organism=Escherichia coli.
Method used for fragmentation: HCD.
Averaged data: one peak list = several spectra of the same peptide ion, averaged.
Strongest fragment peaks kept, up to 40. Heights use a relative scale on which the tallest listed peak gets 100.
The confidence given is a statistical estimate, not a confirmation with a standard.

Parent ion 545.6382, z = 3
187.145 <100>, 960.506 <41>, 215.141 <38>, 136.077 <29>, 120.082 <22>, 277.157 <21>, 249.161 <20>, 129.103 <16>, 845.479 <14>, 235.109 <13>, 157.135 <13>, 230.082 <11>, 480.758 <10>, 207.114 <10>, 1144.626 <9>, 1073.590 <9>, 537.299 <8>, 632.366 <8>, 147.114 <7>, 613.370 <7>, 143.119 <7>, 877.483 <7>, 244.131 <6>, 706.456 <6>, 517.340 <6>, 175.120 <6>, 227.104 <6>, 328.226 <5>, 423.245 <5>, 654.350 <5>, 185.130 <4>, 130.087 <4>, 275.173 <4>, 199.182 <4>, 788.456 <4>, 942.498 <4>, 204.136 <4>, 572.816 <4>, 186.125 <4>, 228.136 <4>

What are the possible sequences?
* TLLYAIN(+0.98)GGVDEKLK, secure, 99%

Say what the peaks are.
[(129.103, "y1-18"), (130.087, "y1-17"), (136.077, "imm(Y)"), (147.114, "y1"), (157.135, "internal-AI-28"), (185.130, "internal-AI"), (187.145, "a2"), (207.114, "internal-YA-28"), (215.141, "b2"), (230.082, "internal-N(+0.98)GG"), (235.109, "internal-YA"), (249.161, "internal-LY-28"), (277.157, "internal-LY"), (328.226, "b3"), (423.245, "y8^2"), (480.758, "y9^2"), (517.340, "y4"), (537.299, "y10^2"), (572.816, "y11^2"), (632.366, "y5"), (654.350, "y12^2"), (788.456, "y7"), (845.479, "y8"), (942.498, "y9-18"), (960.506, "y9"), (1073.590, "y10"), (1144.626, "y11")]

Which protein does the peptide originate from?
PFL-like enzyme TdcE (tdcE, P42632), residues 446 to 460.